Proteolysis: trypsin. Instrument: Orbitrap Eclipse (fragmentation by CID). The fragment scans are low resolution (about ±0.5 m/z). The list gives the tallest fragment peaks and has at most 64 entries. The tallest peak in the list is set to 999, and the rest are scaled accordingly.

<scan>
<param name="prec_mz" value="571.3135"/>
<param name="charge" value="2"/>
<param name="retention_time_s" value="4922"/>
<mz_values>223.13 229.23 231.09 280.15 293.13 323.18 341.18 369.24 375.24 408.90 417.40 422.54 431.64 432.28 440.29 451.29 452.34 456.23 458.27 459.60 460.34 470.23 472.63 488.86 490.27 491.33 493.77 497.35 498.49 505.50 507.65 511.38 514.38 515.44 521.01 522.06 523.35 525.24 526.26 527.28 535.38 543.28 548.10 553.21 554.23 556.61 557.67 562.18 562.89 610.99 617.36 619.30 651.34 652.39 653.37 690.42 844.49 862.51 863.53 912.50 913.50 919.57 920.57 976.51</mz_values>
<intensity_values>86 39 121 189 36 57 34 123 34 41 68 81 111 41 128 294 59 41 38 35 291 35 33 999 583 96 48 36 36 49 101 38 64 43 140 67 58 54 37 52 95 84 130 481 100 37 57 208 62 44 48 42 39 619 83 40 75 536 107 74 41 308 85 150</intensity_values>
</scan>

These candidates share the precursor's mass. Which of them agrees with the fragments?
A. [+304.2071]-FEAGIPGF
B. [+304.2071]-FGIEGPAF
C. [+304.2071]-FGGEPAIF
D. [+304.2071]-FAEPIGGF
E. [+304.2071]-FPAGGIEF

[+304.2071]-FAEPIGGF, candidate D.

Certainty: confident, 99%
Identified fragments:
- b(3), 652.39
- y(5), 490.27
- b(5), 862.51
- b(6), 919.57
- precursor-18^2, 562.18
- y(3), 280.15
- b(7), 976.51
- b(5) M+1, 863.53
- y(5) M+1, 491.33
- y(2), 223.13
- b(6) M+1, 920.57
- b(3) M+1, 653.37
- b(5)-18, 844.49
- b(1), 452.34
- b(2), 523.35
- y(6), 619.30
- y(7), 690.42
- y(4)-18, 375.24